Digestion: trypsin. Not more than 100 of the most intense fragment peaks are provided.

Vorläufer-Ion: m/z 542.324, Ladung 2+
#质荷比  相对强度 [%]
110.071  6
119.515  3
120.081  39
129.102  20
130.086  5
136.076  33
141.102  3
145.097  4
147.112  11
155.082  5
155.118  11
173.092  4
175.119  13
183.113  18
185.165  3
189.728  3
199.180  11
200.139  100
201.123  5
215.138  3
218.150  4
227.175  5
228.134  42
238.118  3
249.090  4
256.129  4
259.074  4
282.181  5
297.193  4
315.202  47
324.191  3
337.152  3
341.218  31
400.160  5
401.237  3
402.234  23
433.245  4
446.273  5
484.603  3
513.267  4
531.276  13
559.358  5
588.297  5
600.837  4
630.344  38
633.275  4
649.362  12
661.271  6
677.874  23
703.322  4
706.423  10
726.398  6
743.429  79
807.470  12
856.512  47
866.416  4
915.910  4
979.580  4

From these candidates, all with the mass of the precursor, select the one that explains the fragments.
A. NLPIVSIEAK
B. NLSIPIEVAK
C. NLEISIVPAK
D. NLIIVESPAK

Answer: D
Matched b and y ions stand at 4 for A, 4 for B, 5 for C and 10 for D.

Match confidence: 99%
Peak annotations:
y1: 147.112
y2: 218.150
y3: 315.202
y4: 402.234
y5: 531.276
y6: 630.344
y7: 743.429
y8: 856.512
b2: 228.134
b3: 341.218
y1-18: 129.102
y1-17: 130.086
y2-17: 201.123
y3-18: 297.193
y5-18: 513.267
y7-17: 726.398
b3-17: 324.191
a2: 200.139
internal-LI-28: 199.180
internal-LI: 227.175
internal-SPA-18: 238.118
internal-SPA: 256.129